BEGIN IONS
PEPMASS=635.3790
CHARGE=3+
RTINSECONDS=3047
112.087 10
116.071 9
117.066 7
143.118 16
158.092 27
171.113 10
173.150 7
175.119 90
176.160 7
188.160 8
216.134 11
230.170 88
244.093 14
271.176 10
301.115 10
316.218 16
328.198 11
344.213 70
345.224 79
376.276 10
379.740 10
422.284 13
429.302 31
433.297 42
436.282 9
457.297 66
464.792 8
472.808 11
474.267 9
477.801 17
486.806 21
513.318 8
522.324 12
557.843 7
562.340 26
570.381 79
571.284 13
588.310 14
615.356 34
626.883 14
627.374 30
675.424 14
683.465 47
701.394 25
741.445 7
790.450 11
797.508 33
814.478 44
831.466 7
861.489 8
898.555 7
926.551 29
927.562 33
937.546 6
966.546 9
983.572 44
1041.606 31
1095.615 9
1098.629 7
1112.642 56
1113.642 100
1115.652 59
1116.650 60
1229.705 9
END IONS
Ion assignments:
230.17: intact tag
433.30: y2+
615.36: b10++
562.34: y3+
486.81: b7++
477.80: b7-H2O++
675.42: y4+
522.32: b8++
790.45: y5+
112.09: imm(R-NH3)
379.74: b5++
376.28: y1+
1229.71: b10+
436.28: b6++
513.32: b8-H2O++
861.49: y6+
741.45: b5-NH3+
557.84: b9++
Possible peptides:
#1 (+229.16)-RTLASLTAADLEGK(+229.16), 0.90
Monoisotopic mass: 1903.1144 Da; Error: +0.4 ppm; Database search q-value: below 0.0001
Probable second peptide in the scan: (+229.16)-NILLNEGIR (2+), giving y1+ 175.12, y3+ 345.22, b2+ 457.30, y4+ 474.27, b3+ 570.38, y5+ 588.31, b4+ 683.47, y6+ 701.39, b5+ 797.51, y7+ 814.48, b6+ 926.55, y8+ 927.56, b7+ 983.57

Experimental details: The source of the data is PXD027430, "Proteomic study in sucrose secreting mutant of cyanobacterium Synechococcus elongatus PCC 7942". Sampled organism(s): Synechococcus elongatus PCC 7942 = FACHB-805. Experimental condition: strain: PCC 7942. Protease for the digest: trypsin. Acquisition instrument: Q Exactive HF.